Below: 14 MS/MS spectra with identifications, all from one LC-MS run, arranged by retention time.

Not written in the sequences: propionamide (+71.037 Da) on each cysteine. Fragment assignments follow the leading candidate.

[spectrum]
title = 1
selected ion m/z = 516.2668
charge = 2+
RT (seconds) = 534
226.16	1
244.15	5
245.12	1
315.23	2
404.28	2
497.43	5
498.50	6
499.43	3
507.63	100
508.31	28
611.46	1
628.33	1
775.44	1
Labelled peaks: y3 +AWK at 404.28, b5 at 628.33, precursor-H2O^2 at 507.63
Best match: QKQQDAWK
Estimated confidence: good
PTMs: none | Calculated mass: 1030.5196 Da | Error: -0.5 ppm | Intensity explained: 66% | Bonds covered: 1 of 7 | Measured neutral mass: 1030.519 Da

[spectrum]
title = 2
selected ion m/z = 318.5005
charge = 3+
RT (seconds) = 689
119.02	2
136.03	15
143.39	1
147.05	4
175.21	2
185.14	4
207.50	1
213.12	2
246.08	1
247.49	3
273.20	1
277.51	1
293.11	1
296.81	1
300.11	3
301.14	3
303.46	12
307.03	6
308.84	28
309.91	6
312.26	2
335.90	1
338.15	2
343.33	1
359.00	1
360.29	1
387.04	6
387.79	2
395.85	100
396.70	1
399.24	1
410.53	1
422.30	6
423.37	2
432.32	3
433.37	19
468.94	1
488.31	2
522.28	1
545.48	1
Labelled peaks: y2 +KR at 303.46, y3 +E at 432.32, y5^2 +AI at 308.84, y6^2 +C at 395.85, imm Y at 136.03
Best match: YCAIEKR
Estimated confidence: firm
PTMs: only the fixed ones | Calculated mass: 952.4800 Da | Error: -0.4 ppm | Intensity explained: 63% | Bonds covered: 4 of 6 | Measured neutral mass: 952.480 Da

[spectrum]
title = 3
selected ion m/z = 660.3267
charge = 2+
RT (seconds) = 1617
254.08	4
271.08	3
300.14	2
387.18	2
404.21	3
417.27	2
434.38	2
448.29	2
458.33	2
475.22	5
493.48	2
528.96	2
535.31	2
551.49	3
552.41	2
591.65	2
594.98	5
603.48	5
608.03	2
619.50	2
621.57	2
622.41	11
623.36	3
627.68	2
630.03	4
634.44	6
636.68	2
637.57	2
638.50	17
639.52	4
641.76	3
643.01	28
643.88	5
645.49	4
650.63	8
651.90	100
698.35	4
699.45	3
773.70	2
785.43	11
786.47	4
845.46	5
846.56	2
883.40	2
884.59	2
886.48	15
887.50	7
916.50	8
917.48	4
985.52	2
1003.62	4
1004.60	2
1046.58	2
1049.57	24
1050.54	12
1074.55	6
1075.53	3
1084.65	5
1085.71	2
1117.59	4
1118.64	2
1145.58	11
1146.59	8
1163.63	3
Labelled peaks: y4 at 404.21, y5 +A at 475.22, y6 +F at 622.41, y7 +Y at 785.43, y8 +T at 886.48, y9 +Y at 1049.57, y10^2 +R at 603.48, b2 +NR at 271.08, b3 +Y at 434.38, b4 +T at 535.31, b5 +Y at 698.35, b6 +F at 845.46, b7 +A at 916.50, b8 +S at 1003.62, b9 +A at 1074.55, b10 +A at 1145.58, y3-NH3 at 300.14, b2-NH3 at 254.08, b3-NH3 at 417.27, b8-H2O at 985.52, a10 at 1117.59, y6+i at 623.36, y7+i at 786.47, b6+i at 846.56, y8+i at 887.50, b7+i at 917.48, b8+i at 1004.60, y9+i at 1050.54, b9+i at 1075.53, b10+i at 1146.59
Best match: NRYTYFASAAR
Estimated confidence: firm
PTMs: none | Calculated mass: 1318.6418 Da | Error: -2.3 ppm | Intensity explained: 43% | Bonds covered: 10 of 10 | Measured neutral mass: 1318.639 Da

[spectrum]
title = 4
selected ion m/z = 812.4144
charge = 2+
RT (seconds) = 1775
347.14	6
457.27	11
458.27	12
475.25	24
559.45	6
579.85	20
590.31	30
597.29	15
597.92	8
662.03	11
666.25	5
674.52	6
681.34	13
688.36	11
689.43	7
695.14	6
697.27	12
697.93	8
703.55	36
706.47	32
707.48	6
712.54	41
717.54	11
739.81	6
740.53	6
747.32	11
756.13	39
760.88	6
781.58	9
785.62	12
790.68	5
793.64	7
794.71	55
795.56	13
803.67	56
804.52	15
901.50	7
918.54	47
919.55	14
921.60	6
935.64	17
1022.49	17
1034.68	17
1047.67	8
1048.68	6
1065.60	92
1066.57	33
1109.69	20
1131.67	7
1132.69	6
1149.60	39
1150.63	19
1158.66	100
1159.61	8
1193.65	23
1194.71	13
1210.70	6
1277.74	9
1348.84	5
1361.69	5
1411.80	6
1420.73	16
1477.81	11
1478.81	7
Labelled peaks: y3 +AEK at 347.14, y4 +Q at 475.25, y5 +D at 590.31, y6 +I at 703.55, y7 +T at 804.52, y8 +N at 918.54, y9 +F at 1065.60, y10 +K at 1193.65, y10^2 at 597.29, y11^2 +E at 662.03, y12^2 +T at 712.54, y13^2 +S at 756.13, b5 at 559.45, b6 +F at 706.47, b8 +NT at 921.60, b9 +I at 1034.68, b10 +D at 1149.60, b11 +Q at 1277.74, b12 +A at 1348.84, b13 +E at 1477.81, y4-H2O at 457.27, y4-NH3 at 458.27, y8-NH3 at 901.50, y9-H2O at 1047.67, b6-H2O at 688.36, b10-H2O at 1131.67, precursor-H2O^2 at 803.67, b6+i at 707.48, y8+i at 919.55, y9-H2O+i at 1048.68, y9+i at 1066.57, b10+i at 1150.63, y10+i at 1194.71, b13+i at 1478.81
Best match: ISTEKFNTIDQAEK
Estimated confidence: firm
PTMs: none | Calculated mass: 1622.8152 Da | Error: -0.6 ppm | Intensity explained: 63% | Bonds covered: 13 of 13 | Measured neutral mass: 1622.814 Da

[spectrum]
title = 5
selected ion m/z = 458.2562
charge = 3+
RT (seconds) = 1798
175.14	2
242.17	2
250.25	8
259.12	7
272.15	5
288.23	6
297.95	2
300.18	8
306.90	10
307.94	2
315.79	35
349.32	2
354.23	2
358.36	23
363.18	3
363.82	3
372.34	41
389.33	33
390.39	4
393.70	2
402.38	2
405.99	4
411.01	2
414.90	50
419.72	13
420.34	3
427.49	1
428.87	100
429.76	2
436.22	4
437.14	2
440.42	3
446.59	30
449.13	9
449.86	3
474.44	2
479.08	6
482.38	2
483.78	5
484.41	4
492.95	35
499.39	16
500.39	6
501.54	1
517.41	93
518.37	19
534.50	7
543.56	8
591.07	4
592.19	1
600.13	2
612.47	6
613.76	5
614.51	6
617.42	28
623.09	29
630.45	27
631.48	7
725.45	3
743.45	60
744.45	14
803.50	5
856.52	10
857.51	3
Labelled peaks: y2 +IR at 288.23, y3 +T at 389.33, y4 +Q at 517.41, y5 +I at 630.45, y10^2 at 623.09, b6^2 at 315.79, b8 +II at 856.52, b8^2 at 428.87, b9^2 +Q at 492.95, b10^2 +T at 543.56, b11^2 +I at 600.13, y4-H2O at 499.39, b4-H2O at 354.23, b6-H2O^2 at 306.90, b8-H2O^2 at 419.72, b7 or y6 at 743.45, y3+i at 390.39, y4+i at 518.37, y5+i at 631.48, b8+i at 857.51
Best match: GASREEIIQTIR
Estimated confidence: firm
PTMs: none | Calculated mass: 1371.7470 Da | Error: -0.2 ppm | Intensity explained: 61% | Bonds covered: 7 of 11 | Measured neutral mass: 1371.747 Da

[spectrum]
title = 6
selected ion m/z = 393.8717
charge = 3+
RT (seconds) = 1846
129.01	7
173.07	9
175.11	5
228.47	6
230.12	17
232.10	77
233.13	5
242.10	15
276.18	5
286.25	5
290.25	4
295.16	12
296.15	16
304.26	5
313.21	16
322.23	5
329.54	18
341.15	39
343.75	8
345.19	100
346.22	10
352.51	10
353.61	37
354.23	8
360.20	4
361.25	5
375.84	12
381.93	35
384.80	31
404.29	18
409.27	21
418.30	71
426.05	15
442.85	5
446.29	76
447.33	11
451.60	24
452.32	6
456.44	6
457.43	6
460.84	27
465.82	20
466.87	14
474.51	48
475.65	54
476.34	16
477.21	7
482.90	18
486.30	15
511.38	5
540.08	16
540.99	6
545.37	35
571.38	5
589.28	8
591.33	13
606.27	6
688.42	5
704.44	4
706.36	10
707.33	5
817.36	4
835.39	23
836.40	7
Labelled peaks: y1 +R at 175.11, y2 +G at 232.10, y3 +L at 345.19, y3^2 at 173.07, y5 +DE at 589.28, y5^2 at 295.16, y6 +D at 704.44, y7^2 +F at 426.05, y8^2 +V at 475.65, y9^2 +K at 540.08, b2 +TK at 230.12, b4 +VF at 476.34, b5 +D at 591.33, b5^2 at 296.15, b6 +D at 706.36, b6^2 at 353.61, b7 +E at 835.39, b7^2 at 418.30, y5-H2O^2 at 286.25, y6-H2O^2 at 343.75, b6-H2O at 688.42, b7-H2O at 817.36, b7-H2O^2 at 409.27, b8-H2O^2 at 465.82, b8^2 or y4 at 474.51, b6+i at 707.33, b7+i at 836.40
Best match: TKVFDDELGR
Estimated confidence: firm
PTMs: none | Calculated mass: 1178.5932 Da | Error: +0.1 ppm | Intensity explained: 54% | Bonds covered: 9 of 9 | Measured neutral mass: 1178.593 Da

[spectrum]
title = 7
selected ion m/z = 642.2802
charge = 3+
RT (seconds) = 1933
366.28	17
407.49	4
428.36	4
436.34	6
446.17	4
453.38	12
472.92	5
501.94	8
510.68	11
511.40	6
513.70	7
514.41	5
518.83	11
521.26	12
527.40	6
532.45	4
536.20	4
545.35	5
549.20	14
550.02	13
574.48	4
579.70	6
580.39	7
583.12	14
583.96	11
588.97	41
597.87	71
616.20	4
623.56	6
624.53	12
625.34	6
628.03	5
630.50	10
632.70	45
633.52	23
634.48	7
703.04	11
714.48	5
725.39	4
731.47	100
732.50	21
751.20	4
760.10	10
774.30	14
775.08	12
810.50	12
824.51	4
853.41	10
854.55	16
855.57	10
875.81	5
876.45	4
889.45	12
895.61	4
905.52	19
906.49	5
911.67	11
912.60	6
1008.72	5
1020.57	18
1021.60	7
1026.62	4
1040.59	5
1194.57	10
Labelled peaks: y4 at 521.26, y6 +PI at 731.47, y6^2 at 366.28, y7 +C at 905.52, y7^2 at 453.38, y8^2 +M at 518.83, b8 at 889.45, b9 +M at 1020.57, b9^2 at 510.68, b10 +C at 1194.57, b10^2 at 597.87, b12^2 +PI at 703.04, b13^2 +N at 760.10, b14^2 +T at 810.50, y6-NH3 at 714.48, b9-H2O^2 at 501.94, b10-H2O^2 at 588.97, y6+i at 732.50, y7+i at 906.49, b9+i at 1021.60
Best match: SRDQEGSEMCPINTMR
Estimated confidence: firm
PTMs: only the fixed ones | Calculated mass: 1923.8237 Da | Error: -2.6 ppm | Intensity explained: 53% | Bonds covered: 6 of 15 | Measured neutral mass: 1923.819 Da

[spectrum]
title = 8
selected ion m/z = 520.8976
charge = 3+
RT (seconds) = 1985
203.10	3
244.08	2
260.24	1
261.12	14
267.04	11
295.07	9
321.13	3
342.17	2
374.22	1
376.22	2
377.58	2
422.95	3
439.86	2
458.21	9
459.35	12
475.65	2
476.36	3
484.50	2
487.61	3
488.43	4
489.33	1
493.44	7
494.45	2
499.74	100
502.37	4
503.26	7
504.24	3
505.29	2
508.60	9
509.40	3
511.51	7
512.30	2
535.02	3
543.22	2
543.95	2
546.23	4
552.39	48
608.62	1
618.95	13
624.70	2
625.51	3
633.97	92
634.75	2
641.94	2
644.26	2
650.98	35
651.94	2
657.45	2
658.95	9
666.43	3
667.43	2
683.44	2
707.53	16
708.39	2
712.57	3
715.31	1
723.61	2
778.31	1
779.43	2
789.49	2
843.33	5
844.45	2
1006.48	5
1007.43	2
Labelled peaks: y2 +NK at 261.12, y5 +GID at 546.23, y6^2 +H at 342.17, y8^2 +YA at 459.35, y10^2 +GE at 552.39, y11^2 +Y at 633.97, y12^2 +F at 707.53, b2 +M(+15.99)F at 295.07, b3 +Y at 458.21, b7^2 at 439.86, b8^2 +H at 508.60, b11^2 +GID at 650.98, a2 at 267.04
Best match: M(+15.99)FYGEYAHGIDNK
Estimated confidence: firm
PTMs: oxidation on M1 | Calculated mass: 1559.6715 Da | Error: -0.3 ppm | Intensity explained: 52% | Bonds covered: 7 of 12 | Measured neutral mass: 1559.671 Da

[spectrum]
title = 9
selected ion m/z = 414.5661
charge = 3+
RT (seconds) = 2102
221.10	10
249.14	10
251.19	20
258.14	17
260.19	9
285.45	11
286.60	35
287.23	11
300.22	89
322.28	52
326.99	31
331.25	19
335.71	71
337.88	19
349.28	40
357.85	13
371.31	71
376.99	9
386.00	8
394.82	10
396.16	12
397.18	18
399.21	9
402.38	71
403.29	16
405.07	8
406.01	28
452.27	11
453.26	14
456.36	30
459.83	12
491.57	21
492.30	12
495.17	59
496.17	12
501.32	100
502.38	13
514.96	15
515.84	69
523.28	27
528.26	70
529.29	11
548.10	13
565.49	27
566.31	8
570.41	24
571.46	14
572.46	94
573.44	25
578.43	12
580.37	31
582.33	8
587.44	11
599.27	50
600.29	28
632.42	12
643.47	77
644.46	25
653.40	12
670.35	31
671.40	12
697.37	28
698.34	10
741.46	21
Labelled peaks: y2 +LK at 260.19, y3 +A at 331.25, y4 +A at 402.38, y5 +V at 501.32, y6 +A at 572.46, y6^2 at 286.60, y7 +A at 643.47, y7^2 at 322.28, y8^2 +A at 357.85, y11^2 +ANE at 514.96, b4 at 399.21, b5 +E at 528.26, b6 +A at 599.27, b6^2 at 300.22, b7 +A at 670.35, b7^2 at 335.71, b8 +A at 741.46, b8^2 at 371.31, b10^2 +VA at 456.36, y4+i at 403.29, y5+i at 502.38, b5+i at 529.29, y6+i at 573.44, y7+i at 644.46, b7+i at 671.40
Best match: VNANEAAAVAALK
Estimated confidence: firm
PTMs: none | Calculated mass: 1240.6776 Da | Error: -0.9 ppm | Intensity explained: 58% | Bonds covered: 9 of 12 | Measured neutral mass: 1240.676 Da

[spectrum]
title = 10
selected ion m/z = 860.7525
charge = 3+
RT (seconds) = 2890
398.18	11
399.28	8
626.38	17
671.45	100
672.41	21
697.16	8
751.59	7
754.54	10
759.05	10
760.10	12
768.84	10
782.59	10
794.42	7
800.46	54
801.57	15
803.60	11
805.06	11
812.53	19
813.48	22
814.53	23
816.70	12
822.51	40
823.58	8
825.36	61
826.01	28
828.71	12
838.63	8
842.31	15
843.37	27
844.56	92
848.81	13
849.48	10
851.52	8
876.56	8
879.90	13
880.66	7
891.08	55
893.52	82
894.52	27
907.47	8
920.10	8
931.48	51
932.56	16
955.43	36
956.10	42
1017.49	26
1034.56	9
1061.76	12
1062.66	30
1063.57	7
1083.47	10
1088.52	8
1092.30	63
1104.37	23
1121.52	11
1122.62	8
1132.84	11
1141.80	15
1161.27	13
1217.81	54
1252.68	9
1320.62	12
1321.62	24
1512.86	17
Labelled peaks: y6 at 671.45, y7 +E at 800.46, y8 +M at 931.48, y9 +M at 1062.66, y15^2 at 844.56, y16^2 +A at 879.90, y20^2 at 1092.30, y21^2 +V at 1141.80, b4 at 398.18, b8 at 822.51, b9 +A at 893.52, b11 +PA at 1061.76, b15^2 at 760.10, b16^2 +M at 825.36, b17^2 +M at 891.08, b18^2 +E at 955.43, b21^2 +PAE at 1104.37, b22^2 +N at 1161.27, b23^2 +L at 1217.81, y19-H2O^2 at 1034.56, b9-NH3 at 876.56, a8 at 794.42, y6+i at 672.41, y7+i at 801.57, b8+i at 823.58, b9+i at 894.52, y8+i at 932.56, y9+i at 1063.57
Best match: VAQVPQQAAPAAEEQMMEPAENLK
Estimated confidence: good
PTMs: none | Calculated mass: 2579.2360 Da | Error: -0.1 ppm | Intensity explained: 65% | Bonds covered: 12 of 23 | Measured neutral mass: 2579.236 Da

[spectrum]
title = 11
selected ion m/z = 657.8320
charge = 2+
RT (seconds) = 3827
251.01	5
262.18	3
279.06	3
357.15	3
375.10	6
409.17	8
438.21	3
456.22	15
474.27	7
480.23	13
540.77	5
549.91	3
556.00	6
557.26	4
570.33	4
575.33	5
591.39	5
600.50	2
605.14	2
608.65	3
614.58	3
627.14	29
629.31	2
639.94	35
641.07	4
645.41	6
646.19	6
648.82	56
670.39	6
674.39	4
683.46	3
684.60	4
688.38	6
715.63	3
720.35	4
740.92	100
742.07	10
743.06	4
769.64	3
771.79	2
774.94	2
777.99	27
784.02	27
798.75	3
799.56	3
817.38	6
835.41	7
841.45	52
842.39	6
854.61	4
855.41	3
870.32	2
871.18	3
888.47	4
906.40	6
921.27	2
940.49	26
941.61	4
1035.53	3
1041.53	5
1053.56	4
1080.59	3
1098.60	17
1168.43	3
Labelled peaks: y2 +DK at 262.18, y3 +F at 409.17, y4 +A at 480.23, y5 +F at 627.14, y7 +TL at 841.45, y8 +V at 940.49, y9 +T at 1041.53, y10 +G at 1098.60, b4 at 375.10, b5 +V at 474.27, b6 +T at 575.33, b7 +L at 688.38, b8 +F at 835.41, b9 +A at 906.40, b10 +F at 1053.56, y10-H2O at 1080.59, b4-H2O at 357.15, b5-H2O at 456.22, b6-H2O at 557.26, b7-H2O at 670.39, b8-H2O at 817.38, b9-H2O at 888.47, b10-H2O at 1035.53, precursor-H2O^2 at 648.82, y7+i at 842.39, y8+i at 941.61
Best match: DTGTVTLFAFDK
Estimated confidence: firm
PTMs: none | Calculated mass: 1313.6503 Da | Error: -0.7 ppm | Intensity explained: 49% | Bonds covered: 9 of 11 | Measured neutral mass: 1313.649 Da

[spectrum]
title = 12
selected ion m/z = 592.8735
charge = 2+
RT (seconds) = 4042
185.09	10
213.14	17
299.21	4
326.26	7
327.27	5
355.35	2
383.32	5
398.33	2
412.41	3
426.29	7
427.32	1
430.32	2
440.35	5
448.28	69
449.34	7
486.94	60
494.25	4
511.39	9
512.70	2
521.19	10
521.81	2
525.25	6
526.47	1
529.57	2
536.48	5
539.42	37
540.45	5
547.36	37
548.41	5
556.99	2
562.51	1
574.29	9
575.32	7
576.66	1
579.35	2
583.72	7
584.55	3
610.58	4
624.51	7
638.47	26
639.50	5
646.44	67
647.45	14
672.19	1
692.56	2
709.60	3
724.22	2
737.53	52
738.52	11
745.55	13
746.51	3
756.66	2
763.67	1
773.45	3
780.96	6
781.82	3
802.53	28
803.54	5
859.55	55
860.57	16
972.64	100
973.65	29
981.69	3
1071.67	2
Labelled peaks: y4 at 448.28, y5 +V at 547.36, y6 +V at 646.44, y7 +V at 745.55, y8 +G at 802.53, y9 +G at 859.55, y10 +L at 972.64, y10^2 at 486.94, y11^2 +V at 536.48, b2 +LV at 213.14, b3 +L at 326.26, b4 +G at 383.32, b5 +G at 440.35, b6 +V at 539.42, b7 +V at 638.47, b8 +V at 737.53, b10 +PF at 981.69, a2 at 185.09, a4 at 355.35, a5 at 412.41, a6 at 511.39, a8 at 709.60, y4+i at 449.34, b6+i at 540.45, y5+i at 548.41, b7+i at 639.50, y6+i at 647.45, b8+i at 738.52, y7+i at 746.51, y8+i at 803.54, y9+i at 860.57, y10+i at 973.65
Best match: LVLGGVVVPFGK
Estimated confidence: firm
PTMs: none | Calculated mass: 1183.7329 Da | Error: -0.4 ppm | Intensity explained: 86% | Bonds covered: 9 of 11 | Measured neutral mass: 1183.732 Da

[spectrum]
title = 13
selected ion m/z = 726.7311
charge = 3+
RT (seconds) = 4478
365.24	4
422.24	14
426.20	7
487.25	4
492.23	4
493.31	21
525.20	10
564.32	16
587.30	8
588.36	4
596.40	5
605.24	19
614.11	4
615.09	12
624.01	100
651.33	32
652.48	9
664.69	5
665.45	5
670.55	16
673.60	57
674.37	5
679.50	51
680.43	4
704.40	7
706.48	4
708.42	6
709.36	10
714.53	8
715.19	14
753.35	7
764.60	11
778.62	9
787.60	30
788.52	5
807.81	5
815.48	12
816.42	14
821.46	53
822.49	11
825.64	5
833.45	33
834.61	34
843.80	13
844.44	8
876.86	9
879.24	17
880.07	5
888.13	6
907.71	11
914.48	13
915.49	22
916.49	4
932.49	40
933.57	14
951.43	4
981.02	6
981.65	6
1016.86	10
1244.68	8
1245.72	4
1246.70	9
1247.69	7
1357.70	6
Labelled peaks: y3 +FAK at 365.24, y4 +G at 422.24, y5 +A at 493.31, y6 +A at 564.32, y7 +S at 651.33, y9 +VA at 821.46, y11^2 +NI at 525.20, y13 +PT at 1246.70, y13^2 at 624.01, y14^2 +V at 673.60, y16^2 +EV at 787.60, y17^2 +I at 844.44, b4 at 492.23, b5 +I at 605.24, b7 +EV at 833.45, b8 +V at 932.49, b11 +PTN at 1244.68, b12 +I at 1357.70, b12^2 at 679.50, b14^2 +VA at 764.60, b17^2 +SAA at 879.24, b18^2 +G at 907.71, b19^2 +F at 981.02, b20^2 +A at 1016.86, y8-H2O at 704.40, y13-H2O^2 at 615.09, y16-H2O^2 at 778.62, b5-H2O at 587.30, b7-H2O at 815.48, b7-NH3 at 816.42, b8-H2O at 914.48, b8-NH3 at 915.49, b12-H2O^2 at 670.55, b16-H2O^2 at 834.61, y7+i at 652.48, y9+i at 822.49, b8+i at 933.57, b11+i at 1245.72, y13+i at 1247.69
Best match: YNTLIEVVPTNIVASAAGFAK
Estimated confidence: firm
PTMs: none | Calculated mass: 2177.1732 Da | Error: -0.8 ppm | Intensity explained: 83% | Bonds covered: 14 of 20 | Measured neutral mass: 2177.171 Da

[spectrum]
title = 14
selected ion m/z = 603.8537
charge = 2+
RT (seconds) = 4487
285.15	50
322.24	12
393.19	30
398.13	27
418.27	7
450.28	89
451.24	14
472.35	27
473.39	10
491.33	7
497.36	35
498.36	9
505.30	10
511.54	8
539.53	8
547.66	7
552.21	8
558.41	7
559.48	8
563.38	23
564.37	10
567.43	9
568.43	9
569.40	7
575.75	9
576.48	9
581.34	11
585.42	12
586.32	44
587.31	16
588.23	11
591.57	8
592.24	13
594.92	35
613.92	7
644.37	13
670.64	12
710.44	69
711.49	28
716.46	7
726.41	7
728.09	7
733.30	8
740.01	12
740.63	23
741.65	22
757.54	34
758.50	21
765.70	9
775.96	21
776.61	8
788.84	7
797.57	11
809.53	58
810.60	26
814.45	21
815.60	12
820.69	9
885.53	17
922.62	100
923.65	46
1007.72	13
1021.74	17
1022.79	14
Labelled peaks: y2 +FR at 322.24, y3 +A at 393.19, y4 +G at 450.28, y5 +L at 563.38, y6 +F at 710.44, y7 +V at 809.53, y8 +L at 922.62, y9 +V at 1021.74, y9^2 at 511.54, b3 +NAV at 285.15, b5 +LV at 497.36, b6 +F at 644.37, b7 +L at 757.54, b8 +G at 814.45, b9 +A at 885.53, b8-NH3 at 797.57, precursor-H2O^2 at 594.92, y4+i at 451.24, b5+i at 498.36, y5+i at 564.37, y6+i at 711.49, b7+i at 758.50, y7+i at 810.60, b8+i at 815.60, y8+i at 923.65, y9+i at 1022.79
Best match: NAVLVFLGAFR
Estimated confidence: firm
PTMs: none | Calculated mass: 1205.6921 Da | Error: +0.6 ppm | Intensity explained: 64% | Bonds covered: 8 of 10 | Measured neutral mass: 1205.693 Da

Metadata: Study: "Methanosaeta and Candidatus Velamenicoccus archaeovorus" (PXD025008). Conditions of this sample: run type: fraction series; organism: Methanosaeta and Candidatus Velamenicoccus archaeovorus (enrichment culture); material: cells; medium: methanogenic medium with limonene as carbon source; extract: 10 000 S pellet (10kS cells); fraction: gel slice 10. The proteins were cleaved with trypsin. Instrument: LTQ Orbitrap Velos; fragmentation: CID. Fragments were measured at unit resolution, so match them within 0.5 m/z.